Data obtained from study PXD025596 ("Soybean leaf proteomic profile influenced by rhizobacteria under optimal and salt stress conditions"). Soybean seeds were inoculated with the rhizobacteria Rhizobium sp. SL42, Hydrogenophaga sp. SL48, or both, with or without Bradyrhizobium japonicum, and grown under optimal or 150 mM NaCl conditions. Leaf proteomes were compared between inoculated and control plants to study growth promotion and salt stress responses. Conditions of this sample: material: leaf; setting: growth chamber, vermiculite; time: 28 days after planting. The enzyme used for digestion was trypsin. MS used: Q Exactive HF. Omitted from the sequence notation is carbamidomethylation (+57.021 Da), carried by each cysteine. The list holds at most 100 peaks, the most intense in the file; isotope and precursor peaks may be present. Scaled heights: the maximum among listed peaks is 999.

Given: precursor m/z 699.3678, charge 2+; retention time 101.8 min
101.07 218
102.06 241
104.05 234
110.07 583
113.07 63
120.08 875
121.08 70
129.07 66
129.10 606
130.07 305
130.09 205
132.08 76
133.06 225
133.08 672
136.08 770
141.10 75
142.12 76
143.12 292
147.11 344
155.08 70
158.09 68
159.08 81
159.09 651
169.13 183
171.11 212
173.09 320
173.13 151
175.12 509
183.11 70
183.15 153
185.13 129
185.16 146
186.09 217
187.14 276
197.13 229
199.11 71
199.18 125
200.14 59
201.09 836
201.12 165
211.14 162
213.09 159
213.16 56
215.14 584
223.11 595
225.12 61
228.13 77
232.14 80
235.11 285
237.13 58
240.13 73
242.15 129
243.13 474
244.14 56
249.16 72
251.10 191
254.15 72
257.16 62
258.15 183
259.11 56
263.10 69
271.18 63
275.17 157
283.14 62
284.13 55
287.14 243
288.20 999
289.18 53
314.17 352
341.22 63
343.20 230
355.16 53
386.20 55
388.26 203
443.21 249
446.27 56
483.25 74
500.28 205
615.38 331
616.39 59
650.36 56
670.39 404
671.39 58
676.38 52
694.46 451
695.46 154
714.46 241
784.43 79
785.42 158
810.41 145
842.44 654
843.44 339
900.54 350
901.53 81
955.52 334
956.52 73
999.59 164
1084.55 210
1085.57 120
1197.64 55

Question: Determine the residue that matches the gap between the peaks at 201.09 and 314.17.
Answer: That is a gap of 113.08, so it matches leucine or isoleucine (L/I) (residue mass 113.08).

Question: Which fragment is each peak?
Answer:
175.12 → y1
288.20 → y2
500.28 → y4
670.39 → y6
785.42 → y7
842.44 → y8
955.52 → y9
1084.55 → y10
1197.64 → y11
201.09 → b2
314.17 → b3
443.21 → b4
158.09 → y1-NH3
271.18 → y2-NH3
386.20 → y3-NH3
483.25 → y4-NH3
173.09 → a2
102.06 → imm E
843.44 → y8 iso1
956.52 → y9 iso1
1085.57 → y10 iso1

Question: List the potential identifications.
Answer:
- AEIEIGDGLPDIR, probability 99%

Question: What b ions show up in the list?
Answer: b2, b3 and b4.

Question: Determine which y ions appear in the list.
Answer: y1, y2, y4, y6, y7, y8, y9, y10 and y11.

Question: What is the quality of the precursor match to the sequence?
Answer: Theoretical m/z 699.3672; mass error +0.9 ppm.

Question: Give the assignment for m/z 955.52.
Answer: m/z 955.52 is assigned as y9, that is, the last 9 residues (IGDGLPDIR), charge 1+.